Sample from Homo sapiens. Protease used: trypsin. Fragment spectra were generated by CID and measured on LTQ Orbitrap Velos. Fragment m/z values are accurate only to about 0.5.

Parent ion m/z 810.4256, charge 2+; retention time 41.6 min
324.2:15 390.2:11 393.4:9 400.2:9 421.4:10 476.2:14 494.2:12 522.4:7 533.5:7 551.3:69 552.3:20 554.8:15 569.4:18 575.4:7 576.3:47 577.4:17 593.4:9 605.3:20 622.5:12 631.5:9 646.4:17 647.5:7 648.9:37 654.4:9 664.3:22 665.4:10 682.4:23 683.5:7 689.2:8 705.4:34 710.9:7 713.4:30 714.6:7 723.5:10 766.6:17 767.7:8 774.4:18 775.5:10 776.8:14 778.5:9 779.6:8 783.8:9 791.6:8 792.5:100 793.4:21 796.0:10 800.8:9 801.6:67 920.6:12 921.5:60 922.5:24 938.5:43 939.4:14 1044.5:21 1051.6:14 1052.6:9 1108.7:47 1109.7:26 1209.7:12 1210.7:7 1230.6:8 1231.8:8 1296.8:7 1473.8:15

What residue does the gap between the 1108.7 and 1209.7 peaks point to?
Observed 101.0, residue mass 101.0, matched to threonine (T).

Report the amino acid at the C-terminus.
Residue: lysine (K).

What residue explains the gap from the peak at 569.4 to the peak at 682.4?
It works out to 113.0, which fits leucine or isoleucine (L/I) (residue mass 113.1).

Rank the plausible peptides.
* (-17.03)-QVISTGIQPHGETAAK | 0.99

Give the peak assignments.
{"y4": 390.2, "y6": 576.3, "y7": 713.4, "y9": 938.5, "y10": 1051.6, "y11": 1108.7, "y11++": 554.8, "y12": 1209.7, "y12++": 605.3, "y13": 1296.8, "y13++": 648.9, "y14++": 705.4, "b3": 324.2, "b6": 569.4, "b7": 682.4, "b10": 1044.5, "b12": 1230.6, "b15": 1473.8, "y9-H2O": 920.6, "y9-NH3": 921.5, "b4-H2O": 393.4, "b5-H2O": 494.2, "b7-H2O": 664.3, "b8-H2O": 792.5, "a7": 654.4, "b6-H2O or b11++": 551.3, "parent-H2O++": 801.6, "y6 iso1": 577.4, "b7 iso1": 683.5, "y7 iso1": 714.6, "y9-NH3 iso1": 922.5, "y9 iso1": 939.4, "y10 iso1": 1052.6, "y11 iso1": 1109.7, "y12 iso1": 1210.7, "b12 iso1": 1231.8}

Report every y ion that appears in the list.
y4, y6, y7, y9, y10, y11, y12, y13 and y14.

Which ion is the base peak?
The peak at m/z 792.5 is b8-H2O: the first 8 residues (QVISTGIQ), charge 1+ after loss of water.